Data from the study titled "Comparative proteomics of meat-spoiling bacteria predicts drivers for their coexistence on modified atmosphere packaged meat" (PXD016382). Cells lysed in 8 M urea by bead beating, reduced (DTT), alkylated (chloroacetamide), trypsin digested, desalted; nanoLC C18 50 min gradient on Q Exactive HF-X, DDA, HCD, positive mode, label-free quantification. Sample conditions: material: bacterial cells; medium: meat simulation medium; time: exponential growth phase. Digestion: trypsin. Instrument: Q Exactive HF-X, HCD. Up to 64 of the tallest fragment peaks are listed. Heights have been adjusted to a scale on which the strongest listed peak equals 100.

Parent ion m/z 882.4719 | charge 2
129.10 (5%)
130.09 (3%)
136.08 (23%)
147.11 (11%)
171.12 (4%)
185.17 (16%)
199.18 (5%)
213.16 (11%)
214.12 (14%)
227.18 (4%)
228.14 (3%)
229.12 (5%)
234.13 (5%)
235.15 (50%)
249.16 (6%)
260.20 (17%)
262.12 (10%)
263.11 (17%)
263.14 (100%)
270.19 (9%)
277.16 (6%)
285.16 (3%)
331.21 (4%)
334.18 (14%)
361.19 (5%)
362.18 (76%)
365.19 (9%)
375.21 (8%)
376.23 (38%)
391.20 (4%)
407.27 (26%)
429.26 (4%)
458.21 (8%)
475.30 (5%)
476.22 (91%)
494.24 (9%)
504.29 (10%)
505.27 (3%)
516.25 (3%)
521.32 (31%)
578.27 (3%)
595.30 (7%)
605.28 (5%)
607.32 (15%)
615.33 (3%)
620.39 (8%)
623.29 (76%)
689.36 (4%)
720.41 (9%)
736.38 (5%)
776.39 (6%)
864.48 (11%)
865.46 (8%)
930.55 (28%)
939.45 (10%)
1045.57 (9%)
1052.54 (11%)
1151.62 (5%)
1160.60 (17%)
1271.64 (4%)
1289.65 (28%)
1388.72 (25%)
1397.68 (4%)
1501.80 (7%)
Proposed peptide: VYIVEDDPIILESMK
Confidence: 99%
Molecular formula: C80H130N16O26S | Monoisotopic mass: 1762.9063 Da | Precursor error: +13.0 ppm | Bond coverage: 11 of 14 | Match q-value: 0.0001 | Residues whose order the peaks leave open: V1-Y2, P8-I9, S13-M14
Ion assignments: 147.11: y1 | 365.19: y3 | 494.24: y4 | 607.32: y5 | 720.41: y6 | 930.55: y8 | 1045.57: y9 | 1160.60: y10 | 1289.65: y11 | 1388.72: y12 | 1501.80: y13 | 263.14: b2 | 376.23: b3 | 475.30: b4 | 129.10: y1-H2O | 130.09: y1-NH3 | 476.22: y4-H2O | 1271.64: y11-H2O | 235.15: a2 | 185.17: internal IV-CO | 199.18: internal II-CO | 213.16: internal IV | 227.18: internal II | 229.12: internal VE | 249.16: internal YI-CO | 277.16: internal YI | 505.27: internal YIVE | 136.08: immonium Y